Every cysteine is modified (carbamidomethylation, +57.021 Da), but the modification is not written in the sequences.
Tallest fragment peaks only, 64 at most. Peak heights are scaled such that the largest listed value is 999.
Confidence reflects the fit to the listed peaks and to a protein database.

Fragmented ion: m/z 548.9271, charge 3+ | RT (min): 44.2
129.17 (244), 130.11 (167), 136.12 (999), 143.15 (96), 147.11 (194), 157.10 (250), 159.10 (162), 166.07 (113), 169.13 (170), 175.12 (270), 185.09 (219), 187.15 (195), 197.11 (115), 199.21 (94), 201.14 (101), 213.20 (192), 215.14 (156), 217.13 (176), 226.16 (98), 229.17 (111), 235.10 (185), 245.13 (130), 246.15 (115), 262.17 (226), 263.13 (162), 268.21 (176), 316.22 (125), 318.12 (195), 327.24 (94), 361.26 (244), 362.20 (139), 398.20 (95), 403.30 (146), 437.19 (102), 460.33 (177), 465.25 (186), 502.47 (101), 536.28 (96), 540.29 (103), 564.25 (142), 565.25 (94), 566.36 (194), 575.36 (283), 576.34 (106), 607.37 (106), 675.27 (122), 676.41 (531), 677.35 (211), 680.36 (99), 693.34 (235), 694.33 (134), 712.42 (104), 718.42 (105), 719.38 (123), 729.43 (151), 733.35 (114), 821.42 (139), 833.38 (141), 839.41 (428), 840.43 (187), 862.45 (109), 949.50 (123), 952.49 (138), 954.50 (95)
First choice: SDDFVELYTDVVDK (confidence 99%)
Modified residues: none; Chemical formula: C73H109N15O28; Calculated mass: 1643.7566 Da; Matched intensity: 51%; Bond coverage: 11 of 13; From protein: Serine--pyruvate transaminase (Nmar_1731, A9A2V0); Position in protein: 30-43; Species: Nitrosopumilus maritimus; Precursor neutral mass: 1643.759 Da; Residues whose order the peaks leave open: S1-D3
Annotated peaks:
| m/z | ion |
|---|---|
| 147.11 | y1 |
| 262.17 | y2 |
| 361.26 | y3 |
| 460.33 | y4 |
| 575.36 | y5 |
| 676.41 | y6 |
| 839.41 | y7 |
| 952.49 | y8 |
| 318.12 | b3 |
| 465.25 | b4 |
| 564.25 | b5 |
| 693.34 | b6 |
| 129.17 | y1-H2O |
| 245.13 | y2-NH3 |
| 185.09 | b2-H2O |
| 675.27 | b6-H2O |
| 175.12 | a2 |
| 437.19 | a4 |
| 136.12 | Imm-Y |
| 576.34 | y5 iso1 |
| 677.35 | y6 iso1 |
| 694.33 | b6 iso1 |
| 840.43 | y7 iso1 |

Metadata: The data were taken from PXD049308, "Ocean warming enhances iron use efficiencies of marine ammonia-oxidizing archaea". The biological material was derived from Nitrosopumilus maritimus SCM1. Sample details: strain: SCM1; material: whole cells; medium: trace metal clean medium with 1 mM ammonia. The digestion used trypsin. Measurements were performed with Orbitrap Fusion as the instrument. MS2 resolution: low (0.5 m/z tolerance).